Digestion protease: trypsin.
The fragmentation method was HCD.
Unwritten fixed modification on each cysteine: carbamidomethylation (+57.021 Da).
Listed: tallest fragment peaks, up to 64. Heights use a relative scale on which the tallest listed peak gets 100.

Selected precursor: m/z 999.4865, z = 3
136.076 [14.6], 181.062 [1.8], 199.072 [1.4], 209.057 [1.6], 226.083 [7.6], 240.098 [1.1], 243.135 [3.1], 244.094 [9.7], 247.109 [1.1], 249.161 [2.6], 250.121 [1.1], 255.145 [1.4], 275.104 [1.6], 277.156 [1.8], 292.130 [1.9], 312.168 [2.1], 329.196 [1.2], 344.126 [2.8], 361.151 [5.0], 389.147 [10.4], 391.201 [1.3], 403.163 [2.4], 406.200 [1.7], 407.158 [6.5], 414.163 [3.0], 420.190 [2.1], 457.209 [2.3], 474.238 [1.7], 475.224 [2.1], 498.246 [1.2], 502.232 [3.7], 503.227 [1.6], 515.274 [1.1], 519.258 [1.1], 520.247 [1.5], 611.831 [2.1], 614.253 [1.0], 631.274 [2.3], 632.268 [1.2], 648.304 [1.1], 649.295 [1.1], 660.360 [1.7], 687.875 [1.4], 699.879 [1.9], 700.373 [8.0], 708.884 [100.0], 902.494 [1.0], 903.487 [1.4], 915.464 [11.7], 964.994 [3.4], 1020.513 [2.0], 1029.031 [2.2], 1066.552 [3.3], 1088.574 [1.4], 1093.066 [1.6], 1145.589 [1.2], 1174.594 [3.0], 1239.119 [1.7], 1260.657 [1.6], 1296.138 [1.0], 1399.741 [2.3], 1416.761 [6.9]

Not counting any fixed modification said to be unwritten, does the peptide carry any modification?
No modification to report.

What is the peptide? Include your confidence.
ENYLEYQQVPNSDPPRYQFLWGPR - 99%

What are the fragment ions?
imm Y = 136.076, b2-H2O = 226.083, int(LE) = 243.135, b2 = 244.094, int(YL-CO) = 249.161, y2-NH3 = 255.145, int(YL) = 277.156, int(YQ) = 292.130, y3-NH3 = 312.168, y3 = 329.196, b3-H2O = 389.147, int(NYL) = 391.201, int(YLE) = 406.200, b3 = 407.158, int(PNSD) = 414.163, int(YQQ) = 420.190, y4-NH3 = 498.246, b4-H2O = 502.232, b4-NH3 = 503.227, y4 = 515.274, int(YQQV) = 519.258, b4 = 520.247, y9++ = 611.831, b5-H2O = 631.274, b5-NH3 = 632.268, b5 = 649.295, y10++ = 660.360, y11-NH3++ = 700.373, y11++ = 708.884, y7 = 903.487, y15++ = 915.464, y16++ = 964.994, y17-NH3++ = 1020.513, y17++ = 1029.031, y8 = 1066.552, y18++ = 1093.066, y19++ = 1174.594, y20++ = 1239.119, y11-NH3 = 1399.741, y11 = 1416.761